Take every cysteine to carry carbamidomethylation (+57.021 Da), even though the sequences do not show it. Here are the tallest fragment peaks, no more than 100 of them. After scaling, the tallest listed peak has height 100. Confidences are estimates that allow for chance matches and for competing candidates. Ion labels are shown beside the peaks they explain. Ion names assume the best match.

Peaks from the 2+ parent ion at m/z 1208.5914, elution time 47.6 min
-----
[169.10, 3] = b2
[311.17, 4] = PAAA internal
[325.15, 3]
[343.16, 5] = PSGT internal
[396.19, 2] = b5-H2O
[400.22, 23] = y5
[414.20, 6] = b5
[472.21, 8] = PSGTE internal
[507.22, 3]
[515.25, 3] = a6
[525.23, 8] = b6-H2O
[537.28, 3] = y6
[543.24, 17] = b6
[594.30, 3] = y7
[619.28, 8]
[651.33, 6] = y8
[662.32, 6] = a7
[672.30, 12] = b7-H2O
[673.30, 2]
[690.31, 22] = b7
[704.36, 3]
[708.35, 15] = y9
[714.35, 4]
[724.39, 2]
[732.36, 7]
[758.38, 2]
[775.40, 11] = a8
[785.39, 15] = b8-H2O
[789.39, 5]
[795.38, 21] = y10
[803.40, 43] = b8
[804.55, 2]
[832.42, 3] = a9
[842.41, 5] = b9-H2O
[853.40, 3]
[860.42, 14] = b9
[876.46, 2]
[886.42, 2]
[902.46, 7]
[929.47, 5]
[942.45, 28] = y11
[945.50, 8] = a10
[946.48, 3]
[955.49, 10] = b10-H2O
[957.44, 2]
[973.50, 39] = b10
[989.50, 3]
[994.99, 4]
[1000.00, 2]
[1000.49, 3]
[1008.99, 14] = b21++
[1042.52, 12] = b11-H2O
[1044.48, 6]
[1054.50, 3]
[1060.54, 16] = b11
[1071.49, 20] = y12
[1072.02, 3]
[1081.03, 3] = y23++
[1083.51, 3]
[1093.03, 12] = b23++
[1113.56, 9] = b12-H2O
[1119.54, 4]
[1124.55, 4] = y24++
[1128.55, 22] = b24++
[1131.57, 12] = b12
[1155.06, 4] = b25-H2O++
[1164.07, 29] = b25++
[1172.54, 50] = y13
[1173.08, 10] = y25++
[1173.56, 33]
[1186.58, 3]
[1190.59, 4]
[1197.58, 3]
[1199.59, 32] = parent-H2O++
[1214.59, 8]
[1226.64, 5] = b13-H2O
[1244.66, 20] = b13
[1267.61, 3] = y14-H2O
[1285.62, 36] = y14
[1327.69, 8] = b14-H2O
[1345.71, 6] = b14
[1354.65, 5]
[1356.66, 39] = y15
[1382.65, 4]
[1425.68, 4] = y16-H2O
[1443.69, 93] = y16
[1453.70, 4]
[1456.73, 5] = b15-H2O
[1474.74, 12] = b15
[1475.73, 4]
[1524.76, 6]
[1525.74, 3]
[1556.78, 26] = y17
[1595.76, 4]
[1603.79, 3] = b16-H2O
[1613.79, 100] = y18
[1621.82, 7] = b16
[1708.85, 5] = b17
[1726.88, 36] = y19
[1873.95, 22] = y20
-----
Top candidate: APSGTEFLGLSALTEFSGGGHPAAAA 99%
PTMs: none | Elemental formula: C107H162N28O36 | Intensity explained: 85% | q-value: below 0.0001 | Protein: Lipoprotein LpqB (FEAC_19450, A0A0D8FST7) | Taxon: Ferrimicrobium acidiphilum | Precursor neutral mass: 2415.168 Da | Termini: one end was not made by the enzyme | Residues whose order the peaks leave open: G4-T5, P22-A23

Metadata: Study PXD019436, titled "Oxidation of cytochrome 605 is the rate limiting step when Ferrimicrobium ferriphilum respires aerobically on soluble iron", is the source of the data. This sample is of Ferrimicrobium acidiphilum DSM 19497 origin. Sample details: strain: DSM 19497; material: cells. Digest: trypsin. The mass spectrometer used was Orbitrap Fusion, with HCD as the fragmentation method.